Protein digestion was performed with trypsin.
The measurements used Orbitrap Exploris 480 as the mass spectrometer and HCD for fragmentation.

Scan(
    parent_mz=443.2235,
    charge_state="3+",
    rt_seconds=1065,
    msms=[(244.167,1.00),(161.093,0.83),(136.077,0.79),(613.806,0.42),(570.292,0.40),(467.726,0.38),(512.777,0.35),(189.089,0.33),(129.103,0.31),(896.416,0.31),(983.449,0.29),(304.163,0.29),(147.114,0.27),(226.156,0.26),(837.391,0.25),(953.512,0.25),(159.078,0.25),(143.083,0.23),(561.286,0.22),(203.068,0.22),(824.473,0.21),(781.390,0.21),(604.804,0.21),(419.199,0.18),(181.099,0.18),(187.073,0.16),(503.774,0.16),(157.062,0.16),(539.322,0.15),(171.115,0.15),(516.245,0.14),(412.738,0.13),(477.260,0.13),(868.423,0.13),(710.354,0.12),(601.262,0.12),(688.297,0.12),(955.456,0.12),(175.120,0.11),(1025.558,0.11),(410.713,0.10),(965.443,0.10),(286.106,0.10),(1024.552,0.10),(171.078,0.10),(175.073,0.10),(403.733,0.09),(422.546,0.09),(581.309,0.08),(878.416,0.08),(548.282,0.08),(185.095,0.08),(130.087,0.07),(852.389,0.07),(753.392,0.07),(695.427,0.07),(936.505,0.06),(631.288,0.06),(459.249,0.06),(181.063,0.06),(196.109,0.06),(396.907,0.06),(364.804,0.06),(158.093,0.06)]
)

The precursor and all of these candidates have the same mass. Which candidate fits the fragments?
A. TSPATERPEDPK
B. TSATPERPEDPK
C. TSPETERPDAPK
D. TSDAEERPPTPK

D.

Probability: 90%
Ion assignments: [(147.114, "y1"), (244.167, "y2"), (539.322, "y5"), (695.427, "y6"), (824.473, "y7"), (412.738, "y7++"), (953.512, "y8"), (477.260, "y8++"), (1024.552, "y9"), (512.777, "y9++"), (570.292, "y10++"), (613.806, "y11++"), (189.089, "b2"), (983.449, "b9"), (129.103, "y1-H2O"), (130.087, "y1-NH3"), (226.156, "y2-H2O"), (403.733, "y7-H2O++"), (503.774, "y9-H2O++"), (561.286, "y10-H2O++"), (604.804, "y11-H2O++"), (171.078, "b2-H2O"), (286.106, "b3-H2O"), (965.443, "b9-H2O"), (161.093, "a2"), (955.456, "a9"), (159.078, "DA-CO internal"), (175.073, "SD-CO internal"), (187.073, "DA internal"), (203.068, "SD internal"), (1025.558, "y9 iso1")]